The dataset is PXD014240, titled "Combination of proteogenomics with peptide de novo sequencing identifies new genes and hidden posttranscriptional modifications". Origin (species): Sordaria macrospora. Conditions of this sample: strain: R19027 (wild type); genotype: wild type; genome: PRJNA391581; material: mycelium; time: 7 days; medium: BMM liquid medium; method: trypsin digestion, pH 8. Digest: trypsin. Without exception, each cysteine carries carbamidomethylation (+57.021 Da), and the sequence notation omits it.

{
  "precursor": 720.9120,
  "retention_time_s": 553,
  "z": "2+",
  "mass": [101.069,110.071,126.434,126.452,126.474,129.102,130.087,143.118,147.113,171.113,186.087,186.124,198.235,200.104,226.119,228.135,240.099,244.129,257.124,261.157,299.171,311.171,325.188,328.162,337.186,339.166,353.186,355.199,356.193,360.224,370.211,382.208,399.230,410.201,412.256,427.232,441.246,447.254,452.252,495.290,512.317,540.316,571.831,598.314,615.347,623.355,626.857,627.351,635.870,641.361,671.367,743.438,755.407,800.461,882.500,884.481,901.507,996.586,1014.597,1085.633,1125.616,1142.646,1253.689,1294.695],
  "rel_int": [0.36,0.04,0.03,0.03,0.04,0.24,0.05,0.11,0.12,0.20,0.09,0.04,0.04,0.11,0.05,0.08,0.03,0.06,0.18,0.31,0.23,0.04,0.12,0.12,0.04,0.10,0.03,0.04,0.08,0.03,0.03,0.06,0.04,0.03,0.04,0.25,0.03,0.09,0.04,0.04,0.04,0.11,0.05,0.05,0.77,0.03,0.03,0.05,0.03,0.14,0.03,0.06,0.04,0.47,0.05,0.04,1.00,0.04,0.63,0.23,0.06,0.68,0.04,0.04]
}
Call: VAQGAITGKPASVNK
Match confidence: confident
Molecular formula: C62H109N19O20
Theoretical neutral mass: 1439.8096 Da
Mass error: -0.1 ppm
Backbone bonds with an ion: 13 of 14
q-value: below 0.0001
Species: Sordaria macrospora
Termini: one end was not made by the enzyme
Residues whose order the peaks leave open: P10-A11
Peaks accounted for:
  147.11 y1
  261.16 y2
  360.22 y3
  447.25 y4
  615.35 y6
  743.44 y7
  800.46 y8
  901.51 y9
  1014.60 y10
  1085.63 y11
  1142.65 y12
  571.83 y12 2+
  671.37 y14 2+
  171.11 b2
  299.17 b3
  356.19 b4
  427.23 b5
  540.32 b6
  641.36 b7
  1294.70 b14
  129.10 y1-H2O
  130.09 y1-NH3
  244.13 y2-NH3
  598.31 y6-NH3
  884.48 y9-NH3
  996.59 y10-H2O
  1125.62 y12-NH3
  1253.69 y13-NH3
  626.86 y13-H2O 2+
  627.35 y13-NH3 2+
  339.17 b4-NH3
  410.20 b5-NH3
  623.36 b7-H2O
  143.12 a2
  512.32 a6
  186.09 int QG
  186.12 int GK
  200.10 int AQ
  257.12 int AQG
  328.16 int AQGA
  355.20 int PASV
  370.21 int QGAI
  101.07 immonium Q